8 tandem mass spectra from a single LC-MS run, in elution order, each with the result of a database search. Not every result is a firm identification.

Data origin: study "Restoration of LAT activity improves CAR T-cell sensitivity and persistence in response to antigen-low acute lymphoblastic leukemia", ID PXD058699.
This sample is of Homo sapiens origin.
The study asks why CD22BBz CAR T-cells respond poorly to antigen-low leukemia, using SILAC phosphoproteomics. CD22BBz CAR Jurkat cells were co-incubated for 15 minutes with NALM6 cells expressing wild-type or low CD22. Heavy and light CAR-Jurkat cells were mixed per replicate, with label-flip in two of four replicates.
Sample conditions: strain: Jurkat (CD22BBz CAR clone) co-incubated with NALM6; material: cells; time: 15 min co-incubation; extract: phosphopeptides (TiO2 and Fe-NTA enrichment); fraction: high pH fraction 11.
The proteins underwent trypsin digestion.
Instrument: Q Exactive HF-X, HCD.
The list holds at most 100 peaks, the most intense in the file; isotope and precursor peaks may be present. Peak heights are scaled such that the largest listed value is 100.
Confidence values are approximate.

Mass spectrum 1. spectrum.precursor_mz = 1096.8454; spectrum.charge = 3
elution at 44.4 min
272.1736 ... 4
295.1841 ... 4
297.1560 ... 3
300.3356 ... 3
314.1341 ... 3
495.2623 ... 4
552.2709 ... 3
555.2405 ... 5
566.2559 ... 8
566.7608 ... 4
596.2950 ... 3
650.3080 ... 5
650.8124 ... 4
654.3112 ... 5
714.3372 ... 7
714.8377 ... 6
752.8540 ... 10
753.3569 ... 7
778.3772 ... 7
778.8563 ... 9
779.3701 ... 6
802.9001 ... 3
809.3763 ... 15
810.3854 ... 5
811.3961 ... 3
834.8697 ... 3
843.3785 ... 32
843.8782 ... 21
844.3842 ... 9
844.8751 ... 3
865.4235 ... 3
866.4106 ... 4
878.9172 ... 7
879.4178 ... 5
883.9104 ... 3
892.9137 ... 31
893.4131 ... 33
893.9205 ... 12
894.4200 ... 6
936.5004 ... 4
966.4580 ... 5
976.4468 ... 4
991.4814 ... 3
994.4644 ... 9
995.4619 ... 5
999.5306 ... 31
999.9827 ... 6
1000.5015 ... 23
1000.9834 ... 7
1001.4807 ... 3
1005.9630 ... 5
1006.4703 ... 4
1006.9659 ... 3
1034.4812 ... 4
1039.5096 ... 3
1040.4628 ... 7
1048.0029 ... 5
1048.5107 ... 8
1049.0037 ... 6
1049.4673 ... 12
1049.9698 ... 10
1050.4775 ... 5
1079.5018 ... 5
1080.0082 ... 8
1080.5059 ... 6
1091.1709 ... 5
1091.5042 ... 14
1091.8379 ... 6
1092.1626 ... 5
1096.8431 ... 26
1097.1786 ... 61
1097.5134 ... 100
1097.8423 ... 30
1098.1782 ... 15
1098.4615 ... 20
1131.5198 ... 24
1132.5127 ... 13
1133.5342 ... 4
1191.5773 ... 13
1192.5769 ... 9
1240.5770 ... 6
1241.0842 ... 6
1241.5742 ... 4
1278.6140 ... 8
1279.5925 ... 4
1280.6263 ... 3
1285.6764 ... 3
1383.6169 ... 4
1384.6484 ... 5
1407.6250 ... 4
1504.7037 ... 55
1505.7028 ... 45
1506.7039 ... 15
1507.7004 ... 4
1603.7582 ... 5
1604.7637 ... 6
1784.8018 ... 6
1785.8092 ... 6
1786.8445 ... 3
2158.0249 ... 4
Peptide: R[Label:13C(6)]SSEEVDGQHPAQEEVPESPQTSGPEAENR[Label:13C(6)] (99%)
Identified fragments: y2 295.1841, int(PAQ) 297.1560, int(PES) 314.1341, y4 495.2623, int(PAQEE) 555.2405, b10^2+ 566.2559, b10^2+ M+1 566.7608, y11^2+ 596.2950, b12^2+ 650.3080, b12^2+ M+1 650.8124, int(PAQEEV) 654.3112, b13^2+ 714.3372, b13^2+ M+1 714.8377, y14^2+ 752.8540, y14^2+ M+1 753.3569, y7 778.3772, b14^2+ 778.8563, b7 809.3763, b7 M+1 810.3854, b7 M+2 811.3961, b15-NH3^2+ 834.8697, b15^2+ 843.3785, b15^2+ M+1 843.8782, b15^2+ M+2 844.3842, y8 865.4235, b8 866.4106, b16-H2O^2+ 883.9104, b16^2+ 892.9137, b16^2+ M+1 893.4131, b16^2+ M+2 893.9205, b16^2+ M+3 894.4200, y9 966.4580, b9-H2O 976.4468, b9 994.4644, b9 M+1 995.4619, b18^2+ 1005.9630, b18^2+ M+1 1006.4703, b18^2+ M+2 1006.9659, b19-H2O^2+ 1040.4628, b19^2+ 1049.4673, b19^2+ M+1 1049.9698, b19^2+ M+2 1050.4775, y20^2+ 1079.5018, y20^2+ M+1 1080.0082, y20^2+ M+2 1080.5059, precursor-NH3^3+ 1091.1709, precursor-NH3^3+ M+1 1091.5042, precursor-NH3^3+ M+2 1091.8379, precursor^3+ 1096.8431, precursor^3+ M+1 1097.1786, precursor^3+ M+2 1097.5134, precursor^3+ M+3 1097.8423, b10 1131.5198, y11 1191.5773, y11 M+1 1192.5769, y23^2+ 1240.5770, y23^2+ M+1 1241.0842, y12 1278.6140, y13 1407.6250, y14 1504.7037, y14 M+1 1505.7028, y14 M+2 1506.7039, y14 M+3 1507.7004, y15 1603.7582, y15 M+1 1604.7637, b16 1784.8018, b16 M+1 1785.8092, y20 2158.0249

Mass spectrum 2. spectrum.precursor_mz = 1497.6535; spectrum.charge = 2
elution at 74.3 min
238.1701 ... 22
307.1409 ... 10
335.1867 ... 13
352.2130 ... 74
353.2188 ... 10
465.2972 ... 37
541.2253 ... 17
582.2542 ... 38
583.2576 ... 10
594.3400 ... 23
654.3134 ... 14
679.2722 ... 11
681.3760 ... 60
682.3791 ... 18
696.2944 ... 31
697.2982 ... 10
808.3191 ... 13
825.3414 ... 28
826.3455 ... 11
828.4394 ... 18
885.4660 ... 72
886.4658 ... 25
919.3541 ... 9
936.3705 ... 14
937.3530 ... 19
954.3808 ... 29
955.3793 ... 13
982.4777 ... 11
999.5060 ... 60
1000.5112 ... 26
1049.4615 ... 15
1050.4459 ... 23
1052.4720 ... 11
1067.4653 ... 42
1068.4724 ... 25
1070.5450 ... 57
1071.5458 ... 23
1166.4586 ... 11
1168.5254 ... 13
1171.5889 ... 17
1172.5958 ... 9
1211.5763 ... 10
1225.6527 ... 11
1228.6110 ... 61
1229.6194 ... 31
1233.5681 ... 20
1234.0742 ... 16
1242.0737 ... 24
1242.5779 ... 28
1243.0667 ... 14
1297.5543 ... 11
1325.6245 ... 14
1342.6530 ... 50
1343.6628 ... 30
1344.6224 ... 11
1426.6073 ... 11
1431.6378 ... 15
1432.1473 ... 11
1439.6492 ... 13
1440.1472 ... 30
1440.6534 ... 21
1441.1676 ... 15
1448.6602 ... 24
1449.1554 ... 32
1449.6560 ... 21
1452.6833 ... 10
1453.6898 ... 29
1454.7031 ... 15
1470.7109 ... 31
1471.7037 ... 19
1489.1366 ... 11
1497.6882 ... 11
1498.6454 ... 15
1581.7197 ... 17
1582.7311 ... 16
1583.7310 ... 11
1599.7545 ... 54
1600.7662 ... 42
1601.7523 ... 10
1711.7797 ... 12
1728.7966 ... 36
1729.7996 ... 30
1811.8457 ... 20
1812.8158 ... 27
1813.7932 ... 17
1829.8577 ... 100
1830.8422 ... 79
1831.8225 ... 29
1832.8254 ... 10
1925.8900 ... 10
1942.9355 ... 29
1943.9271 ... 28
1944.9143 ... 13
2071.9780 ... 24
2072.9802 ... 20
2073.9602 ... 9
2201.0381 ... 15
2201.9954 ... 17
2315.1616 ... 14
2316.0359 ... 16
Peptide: GESAS[Phospho]PANEEITEEQNGTANGFSEINSK[Label:2H(4)] (85%); else GES[Phospho]ASPANEEITEEQNGTANGFSEINSK[Label:2H(4)] (15%)
The fragments leave the site open.
Identified fragments (best match): y2 238.1701, y3-NH3 335.1867, y3 352.2130, y3 M+1 353.2188, y4 465.2972, int(PANEE) 541.2253, b7-H3PO4 582.2542, b7-H3PO4 M+1 583.2576, y5 594.3400, int(PANEEI) 654.3134, y6 681.3760, y6 M+1 682.3791, b8-H3PO4 696.2944, b8-H3PO4 M+1 697.2982, b9-H3PO4 825.3414, b9-H3PO4 M+1 826.3455, y7 828.4394, y8 885.4660, y8 M+1 886.4658, b10-H3PO4 954.3808, b10-H3PO4 M+1 955.3793, y9-NH3 982.4777, y9 999.5060, y9 M+1 1000.5112, b11-H3PO4 1067.4653, b11-H3PO4 M+1 1068.4724, y10 1070.5450, y10 M+1 1071.5458, y11 1171.5889, y11 M+1 1172.5958, y12-NH3 1211.5763, y12 1228.6110, y12 M+1 1229.6194, y23-NH3^2+ 1233.5681, y23-NH3^2+ M+1 1234.0742, y23^2+ 1242.0737, y23^2+ M+1 1242.5779, b13-H3PO4 1297.5543, y13-NH3 1325.6245, y13 1342.6530, y13 M+1 1343.6628, b14-H3PO4 1426.6073, precursor-H3PO4^2+ 1448.6602, precursor-H3PO4^2+ M+1 1449.1554, precursor-H3PO4^2+ M+2 1449.6560, y14-NH3 1453.6898, y14-NH3 M+1 1454.7031, y14 1470.7109, y14 M+1 1471.7037, precursor-NH3^2+ 1489.1366, y15 1599.7545, y15 M+1 1600.7662, y16-NH3 1711.7797, y16 1728.7966, y16 M+1 1729.7996, y17-H2O 1811.8457, y17-NH3 1812.8158, y17 1829.8577, y18-NH3 1925.8900, y18 1942.9355, y18 M+1 1943.9271, y18 M+2 1944.9143, y19 2071.9780, y19 M+1 2072.9802

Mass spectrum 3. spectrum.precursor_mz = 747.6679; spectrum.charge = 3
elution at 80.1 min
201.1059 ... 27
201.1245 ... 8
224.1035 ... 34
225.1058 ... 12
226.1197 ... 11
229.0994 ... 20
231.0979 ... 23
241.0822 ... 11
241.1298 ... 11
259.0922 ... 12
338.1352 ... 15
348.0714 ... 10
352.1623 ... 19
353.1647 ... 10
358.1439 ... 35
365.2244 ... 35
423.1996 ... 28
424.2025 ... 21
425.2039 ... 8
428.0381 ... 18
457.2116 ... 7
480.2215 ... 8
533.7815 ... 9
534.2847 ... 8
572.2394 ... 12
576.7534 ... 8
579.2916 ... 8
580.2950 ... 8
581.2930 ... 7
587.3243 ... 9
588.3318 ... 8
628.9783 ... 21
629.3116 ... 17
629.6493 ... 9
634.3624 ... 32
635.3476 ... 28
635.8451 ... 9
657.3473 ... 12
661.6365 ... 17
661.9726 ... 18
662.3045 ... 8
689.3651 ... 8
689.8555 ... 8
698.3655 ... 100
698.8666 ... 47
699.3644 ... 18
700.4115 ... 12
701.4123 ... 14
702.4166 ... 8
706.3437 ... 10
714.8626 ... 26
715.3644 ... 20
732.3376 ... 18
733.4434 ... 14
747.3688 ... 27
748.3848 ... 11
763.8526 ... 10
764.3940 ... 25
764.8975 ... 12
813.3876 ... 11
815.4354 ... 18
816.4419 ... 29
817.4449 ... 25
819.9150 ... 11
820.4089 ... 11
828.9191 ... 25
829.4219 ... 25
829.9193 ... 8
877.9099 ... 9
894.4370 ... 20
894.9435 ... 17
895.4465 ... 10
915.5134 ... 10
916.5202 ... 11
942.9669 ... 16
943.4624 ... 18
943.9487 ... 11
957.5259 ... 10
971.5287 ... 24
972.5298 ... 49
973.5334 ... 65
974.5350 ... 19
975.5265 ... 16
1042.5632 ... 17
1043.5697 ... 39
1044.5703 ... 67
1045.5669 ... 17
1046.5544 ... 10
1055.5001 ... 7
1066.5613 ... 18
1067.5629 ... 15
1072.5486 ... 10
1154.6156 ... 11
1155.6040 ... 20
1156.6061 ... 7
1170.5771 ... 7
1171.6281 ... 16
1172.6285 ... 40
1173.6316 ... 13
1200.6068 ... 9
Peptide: EEPMEVDIQDSHVSIS[Phospho]PSR[Label:13C(6)] (98%)
Identified fragments: a2 231.0979, b2-H2O 241.0822, b2 259.0922, b3-H2O 338.1352, int(EPM) 358.1439, y3 365.2244, int(PMEV) 457.2116, int(PMEVD) 572.2394, y6-H3PO4 634.3624, y12-H3PO4^2+ 657.3473, y17^3+ 661.6365, y17^3+ M+1 661.9726, y17^3+ M+2 662.3045, y12^2+ 706.3437, y13-H3PO4^2+ 714.8626, y13-H3PO4^2+ M+1 715.3644, y6 732.3376, y13^2+ 763.8526, y14-H3PO4^2+ 764.3940, y14-H3PO4^2+ M+1 764.8975, y14^2+ 813.3876, y15-H3PO4^2+ 828.9191, y15-H3PO4^2+ M+1 829.4219, y15-H3PO4^2+ M+2 829.9193, y15^2+ 877.9099, y16-H3PO4^2+ 894.4370, y16-H3PO4^2+ M+1 894.9435, y16-H3PO4^2+ M+2 895.4465, y17-H3PO4^2+ 942.9669, y17-H3PO4^2+ M+1 943.4624, y9-H3PO4 957.5259, y9 1055.5001, y10-H3PO4 1072.5486, y11-H3PO4 1200.6068

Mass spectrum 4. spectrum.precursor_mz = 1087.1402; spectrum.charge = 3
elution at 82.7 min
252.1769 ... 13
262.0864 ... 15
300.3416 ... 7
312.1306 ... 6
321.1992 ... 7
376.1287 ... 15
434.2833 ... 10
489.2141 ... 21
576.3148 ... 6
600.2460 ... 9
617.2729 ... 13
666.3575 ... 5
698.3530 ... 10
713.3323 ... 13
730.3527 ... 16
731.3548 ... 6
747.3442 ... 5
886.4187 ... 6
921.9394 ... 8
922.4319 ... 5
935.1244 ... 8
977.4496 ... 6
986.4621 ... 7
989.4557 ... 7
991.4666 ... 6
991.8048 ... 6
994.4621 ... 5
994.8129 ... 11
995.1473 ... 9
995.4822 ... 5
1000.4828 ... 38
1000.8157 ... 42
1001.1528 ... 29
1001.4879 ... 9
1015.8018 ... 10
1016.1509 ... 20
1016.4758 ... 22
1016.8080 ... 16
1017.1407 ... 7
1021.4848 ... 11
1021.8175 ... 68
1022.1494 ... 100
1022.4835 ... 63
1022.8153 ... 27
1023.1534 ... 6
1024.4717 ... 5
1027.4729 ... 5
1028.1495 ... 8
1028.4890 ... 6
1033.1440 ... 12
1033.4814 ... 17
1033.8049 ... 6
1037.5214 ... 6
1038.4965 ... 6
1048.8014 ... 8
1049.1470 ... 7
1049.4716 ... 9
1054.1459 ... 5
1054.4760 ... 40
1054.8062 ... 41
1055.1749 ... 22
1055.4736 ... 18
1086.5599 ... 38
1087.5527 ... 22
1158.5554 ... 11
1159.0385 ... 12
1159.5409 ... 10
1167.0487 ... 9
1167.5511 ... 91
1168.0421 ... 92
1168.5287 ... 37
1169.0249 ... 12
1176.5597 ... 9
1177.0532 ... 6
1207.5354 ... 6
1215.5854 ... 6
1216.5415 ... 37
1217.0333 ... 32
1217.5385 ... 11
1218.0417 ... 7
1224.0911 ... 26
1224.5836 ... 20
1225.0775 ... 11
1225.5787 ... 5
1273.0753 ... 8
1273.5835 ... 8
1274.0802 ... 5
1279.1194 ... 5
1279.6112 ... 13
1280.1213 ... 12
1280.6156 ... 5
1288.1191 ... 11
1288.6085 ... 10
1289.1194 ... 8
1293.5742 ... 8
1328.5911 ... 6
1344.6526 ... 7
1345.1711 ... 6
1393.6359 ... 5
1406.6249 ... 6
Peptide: M[Oxidation]NNLQLPQHEAFNDEDEDR[Label:13C(6)]LS[Phospho]EIS[Phospho]AR[Label:13C(6)] (99%)
Identified fragments: y2 252.1769, b2 262.0864, b3-CH4SO 312.1306, y3-H3PO4 321.1992, b3 376.1287, y4-H3PO4 434.2833, b4 489.2141, b5-NH3 600.2460, b5 617.2729, b6-CH4SO 666.3575, b6-NH3 713.3323, b6 730.3527, b6 M+1 731.3548, y12-H3PO4^2+ 747.3442, precursor-H3PO4^3+ 1054.4760, precursor-H3PO4^3+ M+1 1054.8062, b20-H2O^2+ 1207.5354, b20^2+ 1216.5415, b20^2+ M+1 1217.0333, b20^2+ M+2 1217.5385, b20^2+ M+3 1218.0417, y21-H3PO4^2+ 1273.0753, y21-H3PO4^2+ M+1 1273.5835, y21-H3PO4^2+ M+2 1274.0802, y23-H3PO4^2+ 1393.6359

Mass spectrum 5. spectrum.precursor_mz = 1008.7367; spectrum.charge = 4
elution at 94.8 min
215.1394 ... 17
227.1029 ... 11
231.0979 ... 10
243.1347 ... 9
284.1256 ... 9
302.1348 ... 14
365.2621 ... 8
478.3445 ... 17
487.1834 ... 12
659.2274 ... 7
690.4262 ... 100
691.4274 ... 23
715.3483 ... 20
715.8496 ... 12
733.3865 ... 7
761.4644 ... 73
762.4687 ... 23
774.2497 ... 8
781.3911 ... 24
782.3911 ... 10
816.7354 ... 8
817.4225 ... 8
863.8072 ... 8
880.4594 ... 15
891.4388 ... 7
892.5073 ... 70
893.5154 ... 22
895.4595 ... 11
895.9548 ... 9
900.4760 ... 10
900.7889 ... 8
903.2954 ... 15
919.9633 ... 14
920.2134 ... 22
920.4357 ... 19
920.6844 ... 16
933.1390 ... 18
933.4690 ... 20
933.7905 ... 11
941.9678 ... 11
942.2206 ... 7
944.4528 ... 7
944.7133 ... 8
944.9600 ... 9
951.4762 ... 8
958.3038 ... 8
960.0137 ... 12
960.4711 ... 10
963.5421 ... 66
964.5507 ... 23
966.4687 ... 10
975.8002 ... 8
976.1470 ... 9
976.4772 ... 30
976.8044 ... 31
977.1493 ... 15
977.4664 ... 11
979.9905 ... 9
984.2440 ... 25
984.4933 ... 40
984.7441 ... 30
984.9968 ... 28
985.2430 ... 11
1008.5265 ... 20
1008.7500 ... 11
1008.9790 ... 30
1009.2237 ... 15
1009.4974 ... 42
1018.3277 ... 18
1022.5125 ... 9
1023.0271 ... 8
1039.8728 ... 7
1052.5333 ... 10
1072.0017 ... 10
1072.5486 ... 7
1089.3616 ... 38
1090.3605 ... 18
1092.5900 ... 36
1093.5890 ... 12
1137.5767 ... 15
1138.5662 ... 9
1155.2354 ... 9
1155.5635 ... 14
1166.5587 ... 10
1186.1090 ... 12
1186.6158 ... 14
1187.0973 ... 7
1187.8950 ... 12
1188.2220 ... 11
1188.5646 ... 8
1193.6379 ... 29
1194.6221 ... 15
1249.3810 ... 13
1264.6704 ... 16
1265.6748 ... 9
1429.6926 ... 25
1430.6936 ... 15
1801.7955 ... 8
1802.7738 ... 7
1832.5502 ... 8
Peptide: AVSPPHLDGPPS[Phospho]PR[Label:13C(6)]S[Phospho]PVIGSEVFLPNSNHVASGAGEAGR[Label:13C(6)] (60%); else AVS[Phospho]PPHLDGPPSPR[Label:13C(6)]S[Phospho]PVIGSEVFLPNSNHVASGAGEAGR[Label:13C(6)] (10%); else AVS[Phospho]PPHLDGPPS[Phospho]PR[Label:13C(6)]SPVIGSEVFLPNSNHVASGAGEAGR[Label:13C(6)] (10%); else something else (20%)
The fragments leave the site open.
Identified fragments (best match): y15^2+ 715.3483, y15^2+ M+1 715.8496, y9 781.3911, y9 M+1 782.3911, b8 817.4225, y10 880.4594, y26^3+ 900.7889, y27^3+ 933.1390, y27^3+ M+1 933.4690, y36^4+ 944.4528, precursor-H3PO4^4+ 984.2440, precursor-H3PO4^4+ M+1 984.4933, precursor-H3PO4^4+ M+2 984.7441, precursor-H3PO4^4+ M+3 984.9968, y21-H2O^2+ 1022.5125, y23^2+ 1137.5767, y24^2+ 1186.1090, y24^2+ M+1 1186.6158, y15 1429.6926, y15 M+1 1430.6936

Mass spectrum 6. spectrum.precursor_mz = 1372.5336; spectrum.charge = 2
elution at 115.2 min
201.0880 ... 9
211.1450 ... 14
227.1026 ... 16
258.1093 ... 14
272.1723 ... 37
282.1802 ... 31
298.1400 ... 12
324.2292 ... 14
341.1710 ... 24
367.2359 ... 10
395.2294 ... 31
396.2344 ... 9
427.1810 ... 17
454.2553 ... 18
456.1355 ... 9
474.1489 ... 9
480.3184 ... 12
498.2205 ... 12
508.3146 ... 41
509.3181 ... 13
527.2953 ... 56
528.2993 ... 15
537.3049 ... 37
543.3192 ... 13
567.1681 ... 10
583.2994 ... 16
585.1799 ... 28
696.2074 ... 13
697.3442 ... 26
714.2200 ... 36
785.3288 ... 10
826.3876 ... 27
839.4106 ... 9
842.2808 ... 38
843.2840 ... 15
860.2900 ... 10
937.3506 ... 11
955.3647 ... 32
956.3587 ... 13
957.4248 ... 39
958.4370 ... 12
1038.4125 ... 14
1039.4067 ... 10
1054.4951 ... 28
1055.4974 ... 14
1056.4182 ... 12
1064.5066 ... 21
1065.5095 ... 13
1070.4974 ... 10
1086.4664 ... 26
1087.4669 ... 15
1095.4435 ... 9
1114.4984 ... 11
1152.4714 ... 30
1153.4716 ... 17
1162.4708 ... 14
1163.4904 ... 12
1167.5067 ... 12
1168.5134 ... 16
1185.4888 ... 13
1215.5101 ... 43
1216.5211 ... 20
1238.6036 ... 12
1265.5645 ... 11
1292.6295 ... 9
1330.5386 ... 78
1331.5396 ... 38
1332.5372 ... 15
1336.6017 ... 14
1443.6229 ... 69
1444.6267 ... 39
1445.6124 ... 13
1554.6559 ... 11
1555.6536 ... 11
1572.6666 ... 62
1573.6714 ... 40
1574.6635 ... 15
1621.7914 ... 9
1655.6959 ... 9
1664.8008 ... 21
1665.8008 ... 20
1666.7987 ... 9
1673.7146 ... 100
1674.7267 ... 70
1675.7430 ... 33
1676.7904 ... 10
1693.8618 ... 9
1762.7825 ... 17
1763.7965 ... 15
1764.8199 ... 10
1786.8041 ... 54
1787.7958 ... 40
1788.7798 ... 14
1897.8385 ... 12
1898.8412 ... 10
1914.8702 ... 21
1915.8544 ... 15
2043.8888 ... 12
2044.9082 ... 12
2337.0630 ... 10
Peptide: SSS[Phospho]DDEEQLTELDEEMENEIC[Carbamidomethyl]R[Label:13C(6)] (35%); else S[Phospho]SSDDEEQLTELDEEMENEIC[Carbamidomethyl]R[Label:13C(6)] (30%); else SS[Phospho]SDDEEQLTELDEEMENEIC[Carbamidomethyl]R[Label:13C(6)] (30%)
The fragments leave the site open.
Identified fragments (best match): y2 341.1710, y3 454.2553, b5-H3PO4 474.1489, y4 583.2994, y5 697.3442, y6 826.3876, b8-H3PO4 860.2900, y7 957.4248, y8 1086.4664, y8 M+1 1087.4669, y9 1215.5101, y9 M+1 1216.5211, y10 1330.5386, y10 M+1 1331.5396, y10 M+2 1332.5372, y11 1443.6229, y11 M+1 1444.6267, y12-H2O 1554.6559, y12-H2O M+1 1555.6536, y12 1572.6666, y12 M+1 1573.6714, y12 M+2 1574.6635, y13-H2O 1655.6959, y13 1673.7146, y13 M+1 1674.7267, y13 M+2 1675.7430, y14 1786.8041, y14 M+1 1787.7958, y15-NH3 1897.8385, y15-NH3 M+1 1898.8412, y15 1914.8702, y16 2043.8888, y16 M+1 2044.9082

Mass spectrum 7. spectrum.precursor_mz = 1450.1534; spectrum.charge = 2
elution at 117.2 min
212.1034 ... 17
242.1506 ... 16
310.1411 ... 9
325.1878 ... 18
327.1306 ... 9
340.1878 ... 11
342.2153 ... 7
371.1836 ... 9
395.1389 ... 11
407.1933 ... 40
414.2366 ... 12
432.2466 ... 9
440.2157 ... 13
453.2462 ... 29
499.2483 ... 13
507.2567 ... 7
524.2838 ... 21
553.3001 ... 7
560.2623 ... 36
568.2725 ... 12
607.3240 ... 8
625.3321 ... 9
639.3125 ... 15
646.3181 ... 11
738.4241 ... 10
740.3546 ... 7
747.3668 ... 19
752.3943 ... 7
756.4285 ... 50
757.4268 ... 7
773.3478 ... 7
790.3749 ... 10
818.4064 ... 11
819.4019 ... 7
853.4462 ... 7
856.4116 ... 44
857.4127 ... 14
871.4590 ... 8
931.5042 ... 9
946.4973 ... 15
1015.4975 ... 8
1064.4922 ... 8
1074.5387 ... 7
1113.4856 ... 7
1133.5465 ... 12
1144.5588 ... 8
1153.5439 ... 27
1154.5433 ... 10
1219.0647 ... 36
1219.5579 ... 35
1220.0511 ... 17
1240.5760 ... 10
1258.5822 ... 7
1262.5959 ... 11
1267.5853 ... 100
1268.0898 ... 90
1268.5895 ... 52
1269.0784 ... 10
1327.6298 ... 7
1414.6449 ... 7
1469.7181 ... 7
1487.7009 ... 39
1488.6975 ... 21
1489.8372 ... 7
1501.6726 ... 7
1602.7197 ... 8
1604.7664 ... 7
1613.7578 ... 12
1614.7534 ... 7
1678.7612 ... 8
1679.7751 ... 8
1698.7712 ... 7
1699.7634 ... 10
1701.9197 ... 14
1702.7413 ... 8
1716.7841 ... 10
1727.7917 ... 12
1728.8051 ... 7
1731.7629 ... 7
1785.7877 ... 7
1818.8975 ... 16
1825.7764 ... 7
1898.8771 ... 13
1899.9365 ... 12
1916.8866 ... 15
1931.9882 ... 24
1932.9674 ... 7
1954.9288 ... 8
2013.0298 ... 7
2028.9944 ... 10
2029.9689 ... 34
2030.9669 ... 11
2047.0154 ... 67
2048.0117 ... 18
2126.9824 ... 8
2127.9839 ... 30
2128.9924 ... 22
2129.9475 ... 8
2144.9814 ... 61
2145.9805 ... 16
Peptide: SFC[Carbamidomethyl]PIELNINGS[Phospho]PGAESDLATFC[Carbamidomethyl]TSK[Label:2H(4)] (99%)
Identified fragments: b3 395.1389, y4 499.2483, y5 646.3181, y6 747.3668, y7 818.4064, y8 931.5042, b9 1074.5387, y10 1133.5465, y11 1262.5959, y14-H2O 1469.7181, y14 1487.7009, y14 M+1 1488.6975, y16-H3PO4 1613.7578, y16-H3PO4 M+1 1614.7534, y17-H3PO4 1727.7917, y17-H3PO4 M+1 1728.8051, y17 1825.7764, y19-H3PO4 1954.9288

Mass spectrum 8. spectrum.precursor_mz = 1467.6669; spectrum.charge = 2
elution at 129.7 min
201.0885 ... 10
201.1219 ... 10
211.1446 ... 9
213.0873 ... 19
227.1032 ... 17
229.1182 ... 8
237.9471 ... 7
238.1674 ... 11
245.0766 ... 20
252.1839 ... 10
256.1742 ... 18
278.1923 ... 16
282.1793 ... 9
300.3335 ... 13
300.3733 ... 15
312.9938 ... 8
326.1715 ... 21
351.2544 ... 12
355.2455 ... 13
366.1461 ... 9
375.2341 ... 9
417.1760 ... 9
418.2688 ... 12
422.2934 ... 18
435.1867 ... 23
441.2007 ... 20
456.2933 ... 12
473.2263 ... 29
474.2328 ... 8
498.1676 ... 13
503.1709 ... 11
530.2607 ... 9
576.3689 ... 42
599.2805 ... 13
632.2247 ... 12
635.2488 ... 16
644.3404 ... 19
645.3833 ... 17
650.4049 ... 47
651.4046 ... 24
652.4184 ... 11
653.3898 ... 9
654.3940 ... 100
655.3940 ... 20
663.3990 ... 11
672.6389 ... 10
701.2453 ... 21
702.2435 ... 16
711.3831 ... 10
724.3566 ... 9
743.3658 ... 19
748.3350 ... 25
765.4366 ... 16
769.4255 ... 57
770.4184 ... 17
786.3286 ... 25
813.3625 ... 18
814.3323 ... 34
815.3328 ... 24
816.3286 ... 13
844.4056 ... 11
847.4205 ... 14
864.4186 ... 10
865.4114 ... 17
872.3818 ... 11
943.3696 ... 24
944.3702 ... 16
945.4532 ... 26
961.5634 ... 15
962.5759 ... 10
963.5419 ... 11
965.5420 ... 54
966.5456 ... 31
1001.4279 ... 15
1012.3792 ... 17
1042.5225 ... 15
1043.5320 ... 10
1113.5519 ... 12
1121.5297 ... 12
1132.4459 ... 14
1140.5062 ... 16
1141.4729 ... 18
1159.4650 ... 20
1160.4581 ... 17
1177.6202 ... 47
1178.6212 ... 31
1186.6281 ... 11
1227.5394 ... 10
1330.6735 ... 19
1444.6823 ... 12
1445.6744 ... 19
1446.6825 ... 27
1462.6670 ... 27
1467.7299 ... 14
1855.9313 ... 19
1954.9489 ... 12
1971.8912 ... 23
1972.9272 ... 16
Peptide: SFAELSMVGQAS[Phospho]ISGSEDITTS[Phospho]PQLSK[Label:2H(4)] (35%); else SFAELSMVGQASIS[Phospho]GSEDITTS[Phospho]PQLSK[Label:2H(4)] (35%); else SFAELSMVGQASISGS[Phospho]EDITTS[Phospho]PQLSK[Label:2H(4)] (10%); else something else (20%)
The fragments leave the site open.
Identified fragments (best match): y2 238.1674, y3 351.2544, b4-H2O 417.1760, b4 435.1867, b5-H2O 530.2607, y5 576.3689, y6-H3PO4 645.3833, y6 743.3658, b7-H2O 748.3350, y7 844.4056, b8 865.4114, y8 945.4532, b11 1121.5297, y13 1446.6825, y19-H3PO4 1971.8912